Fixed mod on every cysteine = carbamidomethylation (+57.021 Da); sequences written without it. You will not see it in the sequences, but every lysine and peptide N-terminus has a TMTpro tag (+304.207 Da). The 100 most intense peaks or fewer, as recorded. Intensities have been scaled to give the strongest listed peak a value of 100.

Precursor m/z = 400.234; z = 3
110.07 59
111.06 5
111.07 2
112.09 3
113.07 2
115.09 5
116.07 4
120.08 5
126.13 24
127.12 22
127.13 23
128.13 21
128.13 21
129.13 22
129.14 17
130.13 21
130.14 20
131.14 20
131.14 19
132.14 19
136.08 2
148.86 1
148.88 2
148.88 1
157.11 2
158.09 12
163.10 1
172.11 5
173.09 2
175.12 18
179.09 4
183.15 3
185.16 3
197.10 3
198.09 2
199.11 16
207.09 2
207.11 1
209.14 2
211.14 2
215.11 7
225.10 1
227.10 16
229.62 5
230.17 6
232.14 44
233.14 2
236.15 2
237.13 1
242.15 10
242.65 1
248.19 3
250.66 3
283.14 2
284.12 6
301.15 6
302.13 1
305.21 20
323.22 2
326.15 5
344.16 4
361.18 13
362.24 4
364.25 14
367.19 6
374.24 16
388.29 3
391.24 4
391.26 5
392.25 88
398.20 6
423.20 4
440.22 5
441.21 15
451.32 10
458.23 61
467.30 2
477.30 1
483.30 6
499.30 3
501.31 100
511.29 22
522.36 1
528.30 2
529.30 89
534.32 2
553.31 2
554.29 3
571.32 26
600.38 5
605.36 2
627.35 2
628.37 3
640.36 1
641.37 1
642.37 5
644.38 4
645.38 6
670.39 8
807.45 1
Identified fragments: a2 501.31; b2 529.30; b1 392.25; y4 458.23; immonium H 110.07; y2 232.14; y5 571.32; reporter 126.13; reporter 127.13; b2-H2O 511.29; reporter 129.13; reporter 127.12; reporter 128.13; reporter 130.13; reporter 128.13; reporter 130.14; reporter 131.14; intact tag 305.21; reporter 131.14; reporter 132.14; y1 175.12; reporter 129.14; internal PE 227.10; internal PE-CO 199.11; y4-NH3 441.21; a1 364.25; y3 361.18; y1-NH3 158.09; y6 670.39; y2-NH3 215.11; internal PEG 284.12; y4^2 229.62; y4-H2O 440.22; a3 600.38; y3-NH3 344.16; internal LP-CO 183.15; immonium R-NH3 112.09; y5-NH3 554.29; b3 628.37; internal LP 211.14; internal HV-CO 209.14; immonium H iso1 111.07; y5-H2O 553.31; y2 iso1 233.14; y1-H2O 157.11; y7 807.45; internal HV 237.13
First choice: SHVLPEGR - 0.99
Elemental formula: C46[13C]7H88N14[15N]2O15
Monoisotopic mass: 1197.6791 Da
Explained intensity: 83%
Cleavages seen: 7 of 7
Organism: Mus musculus

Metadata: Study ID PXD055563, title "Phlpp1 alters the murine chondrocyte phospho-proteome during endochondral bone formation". Species sampled: Mus musculus. Sample details: material: chondrocytes; extract: total protein (unenriched); fraction: 10. The proteins had been digested by trypsin. For these measurements the instrument was Orbitrap Fusion Lumos.